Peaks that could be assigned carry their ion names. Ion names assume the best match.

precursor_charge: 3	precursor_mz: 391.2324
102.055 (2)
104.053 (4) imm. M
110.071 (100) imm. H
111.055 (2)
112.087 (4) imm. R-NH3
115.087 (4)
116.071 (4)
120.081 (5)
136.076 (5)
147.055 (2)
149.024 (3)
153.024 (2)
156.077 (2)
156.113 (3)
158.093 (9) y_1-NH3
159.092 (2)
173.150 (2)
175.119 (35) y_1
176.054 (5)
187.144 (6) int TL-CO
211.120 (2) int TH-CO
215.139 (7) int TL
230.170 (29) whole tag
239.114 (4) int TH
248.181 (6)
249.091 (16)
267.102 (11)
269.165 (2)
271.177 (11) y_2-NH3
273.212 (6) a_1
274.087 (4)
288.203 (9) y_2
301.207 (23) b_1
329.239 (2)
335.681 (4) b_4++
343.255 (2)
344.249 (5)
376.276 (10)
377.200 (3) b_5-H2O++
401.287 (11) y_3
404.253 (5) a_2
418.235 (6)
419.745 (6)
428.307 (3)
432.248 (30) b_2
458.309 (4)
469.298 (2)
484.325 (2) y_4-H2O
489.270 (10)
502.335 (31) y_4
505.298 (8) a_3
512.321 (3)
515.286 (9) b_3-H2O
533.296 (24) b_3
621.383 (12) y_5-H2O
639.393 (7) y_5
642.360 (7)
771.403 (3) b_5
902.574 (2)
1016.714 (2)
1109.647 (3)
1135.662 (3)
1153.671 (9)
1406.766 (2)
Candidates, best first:
- (tmt)-AMTHTLLR - 0.99
Modifications: a TMT 6/10/11-plex tag on the N-terminus
Protein's organism: Homo sapiens

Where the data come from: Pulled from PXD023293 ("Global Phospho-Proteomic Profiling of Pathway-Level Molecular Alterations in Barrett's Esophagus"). Taxonomy: Homo sapiens. Recorded for this sample: material: esophageal biopsy; multiplexed: Barrett's esophagus, paired adjacent normal and non-Barrett's control biopsies. Digestion enzyme: trypsin. MS instrument: Q Exactive HF-X. The peak lists were processed by MaxQuant, which moves fragments of known charge to their 1+ m/z.